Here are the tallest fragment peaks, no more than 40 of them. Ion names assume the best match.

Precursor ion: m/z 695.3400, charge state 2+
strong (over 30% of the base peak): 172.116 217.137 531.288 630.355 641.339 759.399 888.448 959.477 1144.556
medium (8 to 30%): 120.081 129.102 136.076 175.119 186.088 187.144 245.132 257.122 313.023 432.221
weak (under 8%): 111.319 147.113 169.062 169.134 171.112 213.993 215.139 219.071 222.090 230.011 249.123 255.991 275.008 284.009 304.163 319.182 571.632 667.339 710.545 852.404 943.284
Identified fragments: 175.119 y1, 304.163 y2, 432.221 y3, 531.288 y4, 630.355 y5, 759.399 y6, 888.448 y7, 959.477 y8, 1144.556 y10, 245.132 b2, 217.137 a2, 171.112 internal LG, 186.088 internal GQ, 257.122 internal GQA
Assignment: MLGQAEEVVQER via the M+1 peak
Reliability: fairly high, 90%
Elemental formula: C57H97N17O21S; Protein match: T-complex protein 1 subunit alpha (TCP1, P17987); Location: 344-355; Measured neutral mass: 1388.665 Da (M+1 peak)

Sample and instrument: The sample was prepared from Homo sapiens. Fragmentation method: HCD.